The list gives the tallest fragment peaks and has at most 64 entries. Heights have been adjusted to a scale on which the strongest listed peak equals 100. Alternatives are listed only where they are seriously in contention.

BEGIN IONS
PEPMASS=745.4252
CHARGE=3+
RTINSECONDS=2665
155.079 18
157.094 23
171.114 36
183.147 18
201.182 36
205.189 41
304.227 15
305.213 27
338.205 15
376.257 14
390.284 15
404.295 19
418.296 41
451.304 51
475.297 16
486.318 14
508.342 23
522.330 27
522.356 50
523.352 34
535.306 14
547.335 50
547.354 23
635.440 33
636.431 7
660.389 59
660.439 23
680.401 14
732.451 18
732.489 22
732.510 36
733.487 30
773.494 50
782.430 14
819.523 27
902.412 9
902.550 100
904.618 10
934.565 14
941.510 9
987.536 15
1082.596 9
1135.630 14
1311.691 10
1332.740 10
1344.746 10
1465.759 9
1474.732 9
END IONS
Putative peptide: [iTRAQ8plex]-IELLEPTAEDSPIAK[iTRAQ8plex]
Certainty: almost certain, 99%
Alternative assignments: none
Mods: an iTRAQ 8-plex tag on the N-terminus and an iTRAQ 8-plex tag on K15
Formula: C86[13C]14H168N22[15N]2O32
Error: -5.8 ppm
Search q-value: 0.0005
Protein's organism: Thermococcus eurythermalis
Observed mass: 2233.254 Da
Fragment ions: intact tag at 305.213 | b1 at 418.296 | y1 at 451.304 | y2 at 522.356 | y2 13C at 523.352 | b2 at 547.335 | y3 at 635.440 | b3 at 660.439 | y4 at 732.489 | b4 at 773.494 | y5 at 819.523 | b5 at 902.550 | y6 at 934.565 | y10 at 1332.740

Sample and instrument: The sample is from Thermococcus eurythermalis. Conditions of this sample: strain: A501; material: cells; medium: Thermococcales rich medium; time: mid-exponential phase; mixed conditions: pH 4, pH 7 (control), pH 9; genome: CP008887-CP008888. Protease used: trypsin. Recorded on TripleTOF 5600.